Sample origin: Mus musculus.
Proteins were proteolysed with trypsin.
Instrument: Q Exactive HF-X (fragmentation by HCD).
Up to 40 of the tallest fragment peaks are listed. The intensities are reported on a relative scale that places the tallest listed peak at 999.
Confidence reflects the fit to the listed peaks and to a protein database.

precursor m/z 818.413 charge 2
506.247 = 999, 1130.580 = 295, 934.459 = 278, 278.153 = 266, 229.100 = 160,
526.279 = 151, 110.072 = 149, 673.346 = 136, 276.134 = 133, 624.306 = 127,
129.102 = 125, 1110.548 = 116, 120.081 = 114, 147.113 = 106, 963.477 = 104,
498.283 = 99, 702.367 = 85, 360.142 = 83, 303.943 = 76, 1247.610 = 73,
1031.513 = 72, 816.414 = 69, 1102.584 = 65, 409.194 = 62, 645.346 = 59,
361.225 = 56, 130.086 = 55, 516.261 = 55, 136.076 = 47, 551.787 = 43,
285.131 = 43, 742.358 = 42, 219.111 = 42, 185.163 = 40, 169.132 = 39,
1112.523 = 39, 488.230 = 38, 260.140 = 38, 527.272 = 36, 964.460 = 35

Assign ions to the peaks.
147.113 y1; 278.153 y2; 409.194 y3; 506.247 y4; 702.367 y6; 816.414 y7; 963.477 y8; 1110.548 y9; 1247.610 y10; 624.306 y10++; 219.111 b2; 276.134 b3; 526.279 b5; 673.346 b6; 934.459 b8; 1031.513 b9; 516.261 b9++; 1130.580 b10; 129.102 y1-H2O; 130.086 y1-NH3; 498.283 a5; 1102.584 a10; 229.100 int PM; 360.142 int PMM; 110.072 imm. H; 120.081 imm. F

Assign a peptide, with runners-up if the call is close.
{"FAGLHFFNPVPMMK": "confident, 99%"}

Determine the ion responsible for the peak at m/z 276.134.
Ion: b3. m/z: 276.134. Corresponds to the first 3 residues (FAG), charge 1+.

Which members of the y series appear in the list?
y1, y2, y3, y4, y6, y7, y8, y9 and y10.